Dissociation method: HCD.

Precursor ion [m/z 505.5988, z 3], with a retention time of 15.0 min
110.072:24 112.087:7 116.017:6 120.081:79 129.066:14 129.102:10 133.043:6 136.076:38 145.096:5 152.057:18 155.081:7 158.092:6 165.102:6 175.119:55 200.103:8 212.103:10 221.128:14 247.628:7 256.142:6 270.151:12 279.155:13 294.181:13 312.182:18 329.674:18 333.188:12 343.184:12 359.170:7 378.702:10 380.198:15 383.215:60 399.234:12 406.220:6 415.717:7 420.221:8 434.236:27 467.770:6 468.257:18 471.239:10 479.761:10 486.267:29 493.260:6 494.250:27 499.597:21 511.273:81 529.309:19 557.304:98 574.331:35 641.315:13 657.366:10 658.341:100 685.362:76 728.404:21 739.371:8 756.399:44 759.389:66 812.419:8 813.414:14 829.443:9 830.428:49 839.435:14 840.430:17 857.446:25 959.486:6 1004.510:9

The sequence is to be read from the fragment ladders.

With a charge of 3+, the precursor at m/z 505.5988 amounts to 1513.775 Da as a neutral molecule.

Start at 19.018 (water plus a proton) and follow the y series from the C-terminus:
y1 175.119: +156.101 = R
y3 383.215: +208.096 = possibly A + H (order not shown)
y4 511.273: +128.058 = Q
y5 658.341: +147.068 = F
y6 759.389: +101.048 = T
y7 830.428: +71.039 = A
Mass difference, last y ion to MH+: 684.35 = an unread stretch

We read the b series from the N-terminus, starting from a proton (1.007):
b? 399.234: +398.227 = an unread stretch
b? 486.267: +87.033 = S
b? 557.304: +71.037 = A
b? 685.362: +128.058 = Q
b? 756.399: +71.037 = A
b? 857.446: +101.047 = T
b? 1004.510: +147.064 = F

So far the sequence reads <gap 398.227>SAQATFQ<gap 208.096>R, with masses in place of the unread parts.

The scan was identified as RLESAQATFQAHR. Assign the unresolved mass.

398.227: RLE, 398.228 by calculation
208.096: AH, 208.096 by calculation
Whole peptide: calculated 1513.775 Da, measured 1513.775.

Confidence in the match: 99%
Annotation:
  110.072 imm(H)
  112.087 imm(R-NH3)
  120.081 imm(F)
  158.092 y1-NH3
  175.119 y1
  200.103 AQ internal
  247.628 y4-NH3(2+)
  256.142 y4(2+)
  270.151 b5-H2O(2+)
  279.155 b5(2+)
  329.674 y5(2+)
  343.184 b6(2+)
  378.702 b7(2+)
  380.198 y6(2+)
  383.215 y3
  399.234 b3
  415.717 y7(2+)
  420.221 b8-H2O(2+)
  468.257 b4-H2O
  486.267 b4
  493.260 y4-H2O
  494.250 y4-NH3
  499.597 precursor-H2O(3+)
  511.273 y4
  529.309 a5
  557.304 b5
  641.315 y5-NH3
  657.366 a6
  658.341 y5
  685.362 b6
  728.404 a7
  739.371 b7-NH3
  756.399 b7
  759.389 y6
  812.419 y7-H2O
  830.428 y7
  839.435 b8-H2O
  857.446 b8
  1004.510 b9